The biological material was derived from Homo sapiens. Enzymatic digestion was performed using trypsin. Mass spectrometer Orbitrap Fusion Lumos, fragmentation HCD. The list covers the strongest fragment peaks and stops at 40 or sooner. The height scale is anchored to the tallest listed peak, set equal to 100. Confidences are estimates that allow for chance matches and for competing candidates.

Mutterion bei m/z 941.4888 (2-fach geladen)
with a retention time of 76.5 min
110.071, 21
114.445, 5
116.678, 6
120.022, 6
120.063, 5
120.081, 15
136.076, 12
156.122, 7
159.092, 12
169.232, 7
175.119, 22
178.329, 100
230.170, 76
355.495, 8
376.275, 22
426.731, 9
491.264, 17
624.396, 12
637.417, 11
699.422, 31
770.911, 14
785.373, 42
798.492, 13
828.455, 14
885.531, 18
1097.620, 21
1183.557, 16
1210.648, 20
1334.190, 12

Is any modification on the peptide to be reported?
Yes, it is modified: acetylation on the N-terminus and a TMT 6/10/11-plex tag on K4.

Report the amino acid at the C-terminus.
R (arginine).

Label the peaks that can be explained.
y1 +R at 175.119; y5 at 785.373; y9 at 1183.557; y10++ +K[TMT6plex] at 770.911; b4 at 699.422; b5 +V at 798.492; b6 +S at 885.531; b8 +PD at 1097.620; imm. F at 120.081; imm. Y at 136.076; imm. W at 159.092; cleaved tag at 230.170

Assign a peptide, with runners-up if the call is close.
[Acetyl]-GEIK[TMT6plex]VSPDYNWFR
Reliability: confident